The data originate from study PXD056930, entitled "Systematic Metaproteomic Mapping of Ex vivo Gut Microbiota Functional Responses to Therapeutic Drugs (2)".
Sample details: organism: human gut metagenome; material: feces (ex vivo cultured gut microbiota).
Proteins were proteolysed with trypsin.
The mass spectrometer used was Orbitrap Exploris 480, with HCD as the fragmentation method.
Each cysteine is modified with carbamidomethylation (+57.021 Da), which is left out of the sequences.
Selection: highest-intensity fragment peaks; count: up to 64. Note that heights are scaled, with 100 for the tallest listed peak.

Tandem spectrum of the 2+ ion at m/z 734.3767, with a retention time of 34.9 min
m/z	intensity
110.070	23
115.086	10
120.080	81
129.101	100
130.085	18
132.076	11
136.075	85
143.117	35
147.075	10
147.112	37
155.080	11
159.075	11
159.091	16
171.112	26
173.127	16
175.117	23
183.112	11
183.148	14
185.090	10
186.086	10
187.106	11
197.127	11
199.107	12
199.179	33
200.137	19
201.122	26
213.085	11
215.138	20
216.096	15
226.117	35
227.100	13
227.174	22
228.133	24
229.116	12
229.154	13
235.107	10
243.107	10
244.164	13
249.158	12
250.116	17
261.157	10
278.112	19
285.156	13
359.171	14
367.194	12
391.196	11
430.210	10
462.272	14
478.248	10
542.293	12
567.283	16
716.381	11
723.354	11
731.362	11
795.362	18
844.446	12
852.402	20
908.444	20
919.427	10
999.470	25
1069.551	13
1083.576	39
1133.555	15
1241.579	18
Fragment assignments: y1 +K at 147.112, y3 +GY at 367.194, y7 at 852.402, y8 +F at 999.470, y10 +NQ at 1241.579, b2 +IL at 227.174, y1-H2O at 129.101, y1-NH3 at 130.085, a2 at 199.179, imm. F at 120.080, imm. Y at 136.075
Hits:
1) ILNQFEQEVGYK (99%)
Mods: none
Chemical formula: C67H102N16O21
Precursor error: -1.2 ppm
Intensity explained: 36%
Bonds covered: 5 of 11
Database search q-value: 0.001
Observed mass: 1466.739 Da
Order not shown by the fragments: N3-Q4, E6-V9, G10-Y11